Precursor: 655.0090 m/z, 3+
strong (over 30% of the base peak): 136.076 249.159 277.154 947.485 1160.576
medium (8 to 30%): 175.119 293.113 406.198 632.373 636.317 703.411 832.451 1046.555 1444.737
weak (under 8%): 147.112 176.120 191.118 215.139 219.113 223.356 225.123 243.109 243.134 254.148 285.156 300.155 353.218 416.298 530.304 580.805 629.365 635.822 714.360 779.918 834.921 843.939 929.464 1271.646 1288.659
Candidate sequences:
* LYELGVQNVDEASEKLR 99%
Modifications: none
Formula: C85H139N23O30
Monoisotopic mass: 1962.0058 Da
Precursor error: -0.3 ppm
Matched intensity: 93%
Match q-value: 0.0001
Protein: DNA-directed RNA polymerase subunit beta (rpoB, A0A060HG39)
Observed mass: 1962.005 Da
Stretches of unproven order: L1-Y2, G5-V6, S13-E14, K15-L16
Annotated peaks: 136.08 imm Y, 175.12 y(1), 215.14 internal EL-28, 225.12 internal EL-18, 243.11 internal QN, 243.13 internal EL, 249.16 a(2), 277.15 b(2), 285.16 internal GVQ, 293.11 internal YE, 300.16 internal ELG, 406.20 b(3), 416.30 y(3), 580.81 y(10)^2+, 632.37 y(5), 635.82 y(11)-18^2+, 636.32 y(11)-17^2+, 703.41 y(6), 714.36 y(13)-17^2+, 832.45 y(7), 834.92 y(15)-18^2+, 843.94 y(15)^2+, 929.46 y(8)-18, 947.49 y(8), 1046.56 y(9), 1160.58 y(10), 1271.65 y(11)-17, 1288.66 y(11), 1444.74 y(13)

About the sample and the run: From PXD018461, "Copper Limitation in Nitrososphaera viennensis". Taxonomy: Nitrososphaera viennensis EN76. The digest was prepared with trypsin. MS instrument: Q Exactive Plus. Peaks come from MaxQuant's processed lists, in which most multiply charged fragments are given as 1+.